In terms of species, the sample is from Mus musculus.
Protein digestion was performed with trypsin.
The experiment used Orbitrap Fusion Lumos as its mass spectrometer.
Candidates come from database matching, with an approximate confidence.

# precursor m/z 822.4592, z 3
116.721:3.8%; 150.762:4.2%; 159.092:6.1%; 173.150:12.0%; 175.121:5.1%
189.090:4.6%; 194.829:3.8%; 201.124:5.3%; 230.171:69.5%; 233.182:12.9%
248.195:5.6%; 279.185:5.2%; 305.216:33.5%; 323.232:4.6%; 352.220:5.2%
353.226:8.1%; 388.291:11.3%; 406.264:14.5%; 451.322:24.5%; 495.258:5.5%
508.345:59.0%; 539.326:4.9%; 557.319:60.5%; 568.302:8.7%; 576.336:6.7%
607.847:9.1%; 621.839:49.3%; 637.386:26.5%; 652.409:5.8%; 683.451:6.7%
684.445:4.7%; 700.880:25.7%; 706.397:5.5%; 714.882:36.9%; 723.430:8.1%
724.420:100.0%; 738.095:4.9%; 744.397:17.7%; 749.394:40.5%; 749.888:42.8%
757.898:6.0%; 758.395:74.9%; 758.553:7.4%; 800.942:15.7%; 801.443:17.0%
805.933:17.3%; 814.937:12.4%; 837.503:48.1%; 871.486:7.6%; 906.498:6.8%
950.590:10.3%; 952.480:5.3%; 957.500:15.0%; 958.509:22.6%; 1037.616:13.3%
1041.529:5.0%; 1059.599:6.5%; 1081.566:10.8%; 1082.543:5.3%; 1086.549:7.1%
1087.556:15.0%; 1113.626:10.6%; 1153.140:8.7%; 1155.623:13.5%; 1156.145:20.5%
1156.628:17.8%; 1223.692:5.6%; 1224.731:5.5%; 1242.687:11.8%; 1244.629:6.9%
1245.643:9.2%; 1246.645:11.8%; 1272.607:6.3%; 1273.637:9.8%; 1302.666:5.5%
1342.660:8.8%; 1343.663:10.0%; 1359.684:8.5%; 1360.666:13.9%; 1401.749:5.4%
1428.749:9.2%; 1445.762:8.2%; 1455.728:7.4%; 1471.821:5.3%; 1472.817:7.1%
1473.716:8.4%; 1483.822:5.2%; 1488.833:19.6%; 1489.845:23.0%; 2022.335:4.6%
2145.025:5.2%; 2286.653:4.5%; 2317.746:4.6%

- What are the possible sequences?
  {"[TMTpro]-TK[TMTpro]C[Carbamidomethyl]DEWSIISEGK[TMTpro]": "99%"}

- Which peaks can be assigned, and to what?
  y4 (724.420), b7²⁺ (758.395), b4²⁺ (557.319), y2 (508.345), b5²⁺ (621.839), y5 (837.503), b7-NH3²⁺ (749.888), b7-H2O²⁺ (749.394), b6²⁺ (714.882), cleaved tag (305.216), y3 (637.386), y1 (451.322), b8-H2O²⁺ (805.933), b1 (406.264), y7 (1037.616), b8²⁺ (814.937), b4 (1113.626), y6 (950.590), b6 (1428.749), b9²⁺ (871.486), Imm-W (159.092), y8 (1223.692), internal-SI (201.124)

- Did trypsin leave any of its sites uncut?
  1, after K2.

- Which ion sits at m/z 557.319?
  m/z 557.319 is due to b4²⁺, that is, the first 4 residues (TKCD), charge 2+.